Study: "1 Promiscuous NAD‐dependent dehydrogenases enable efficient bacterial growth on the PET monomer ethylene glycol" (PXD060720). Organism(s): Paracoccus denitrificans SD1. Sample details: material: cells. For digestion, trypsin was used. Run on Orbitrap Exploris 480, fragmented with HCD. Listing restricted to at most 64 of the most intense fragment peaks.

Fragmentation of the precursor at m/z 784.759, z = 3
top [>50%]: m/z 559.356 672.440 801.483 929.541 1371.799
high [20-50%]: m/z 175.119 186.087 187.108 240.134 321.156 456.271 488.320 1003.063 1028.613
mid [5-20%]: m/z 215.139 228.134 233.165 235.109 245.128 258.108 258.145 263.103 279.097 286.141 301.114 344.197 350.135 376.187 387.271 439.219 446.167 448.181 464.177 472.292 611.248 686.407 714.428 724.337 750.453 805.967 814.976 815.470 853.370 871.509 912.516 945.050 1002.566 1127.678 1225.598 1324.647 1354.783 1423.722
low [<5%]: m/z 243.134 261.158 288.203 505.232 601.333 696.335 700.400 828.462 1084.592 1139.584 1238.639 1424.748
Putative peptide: GGAYDFIEKPFVVQELATVIR (0.99)
Modifications: none | Intensity explained: 90% | Bonds covered: 17 of 20 | Protein: Nif-specific regulatory protein (Pden_4405, A1BAC5) | Location: 95-115 | Taxon: Paracoccus denitrificans | Order not shown by the fragments: G1-A3, P10-F11
Fragment annotation: 175.12 -> y1+ | 186.09 -> b3+ | 215.14 -> internal IE-CO | 228.13 -> internal VQ | 233.17 -> internal FI-CO | 235.11 -> internal AY | 240.13 -> internal EK-H2O | 243.13 -> internal IE | 245.13 -> internal PF | 258.11 -> internal QE | 258.15 -> internal EK | 261.16 -> internal FI | 263.10 -> internal DF | 279.10 -> internal YD | 288.20 -> y2+ | 344.20 -> internal PFV | 350.14 -> internal AYD | 376.19 -> internal DFI | 387.27 -> y3+ | 446.17 -> b5-H2O+ | 456.27 -> y8-H2O++ | 464.18 -> b5+ | 472.29 -> internal KPFV | 488.32 -> y4+ | 505.23 -> internal DFIE | 559.36 -> y5+ | 611.25 -> b6+ | 672.44 -> y6+ | 686.41 -> y12++ | 696.34 -> a7+ | 724.34 -> b7+ | 750.45 -> y13++ | 801.48 -> y7+ | 805.97 -> y14-H2O++ | 814.98 -> y14++ | 815.47 -> y14++ iso1 | 853.37 -> b8+ | 871.51 -> y15++ | 912.52 -> y8-NH3+ | 929.54 -> y8+ | 945.05 -> y16++ | 1002.57 -> y17++ | 1003.06 -> y17++ iso1 | 1028.61 -> y9+ | 1127.68 -> y10+ | 1225.60 -> b11+ | 1324.65 -> b12+ | 1354.78 -> y12-NH3+ | 1371.80 -> y12+ | 1423.72 -> b13+